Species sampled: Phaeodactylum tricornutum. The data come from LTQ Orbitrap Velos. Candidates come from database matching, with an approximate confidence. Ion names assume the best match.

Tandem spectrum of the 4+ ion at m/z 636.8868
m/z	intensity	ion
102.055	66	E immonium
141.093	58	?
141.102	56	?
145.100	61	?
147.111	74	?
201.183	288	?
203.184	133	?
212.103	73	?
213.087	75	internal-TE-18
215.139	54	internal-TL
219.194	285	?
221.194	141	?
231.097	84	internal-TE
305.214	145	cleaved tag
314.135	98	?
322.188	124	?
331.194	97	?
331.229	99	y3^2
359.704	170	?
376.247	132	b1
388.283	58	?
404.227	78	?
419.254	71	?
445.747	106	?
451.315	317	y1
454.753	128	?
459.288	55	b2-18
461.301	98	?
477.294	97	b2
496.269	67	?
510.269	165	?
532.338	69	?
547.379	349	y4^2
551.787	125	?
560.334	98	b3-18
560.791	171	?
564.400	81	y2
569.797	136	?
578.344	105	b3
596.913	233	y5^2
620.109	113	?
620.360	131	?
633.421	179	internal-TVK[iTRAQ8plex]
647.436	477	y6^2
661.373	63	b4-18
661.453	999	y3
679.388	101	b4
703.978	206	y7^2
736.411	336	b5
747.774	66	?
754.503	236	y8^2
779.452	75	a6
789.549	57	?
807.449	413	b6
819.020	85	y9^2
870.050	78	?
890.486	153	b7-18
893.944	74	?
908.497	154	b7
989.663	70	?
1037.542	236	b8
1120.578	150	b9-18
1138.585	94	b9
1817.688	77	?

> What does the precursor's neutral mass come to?
Computed: 2543.518 Da. Method: (m/z − 1.00728) × 4.

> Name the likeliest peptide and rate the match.
[iTRAQ8plex]-ATTTGATETLTVK[iTRAQ8plex]PIK[iTRAQ8plex] (almost certain)

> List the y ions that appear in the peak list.
y1, y2, y3, y4, y5, y6, y7, y8 and y9.

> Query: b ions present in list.
b1, b2, b3, b4, b5, b6, b7, b8 and b9.

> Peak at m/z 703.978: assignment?
The ion y7^2 accounts for m/z 703.978: the last 7 residues (LTVKPIK), charge 2+.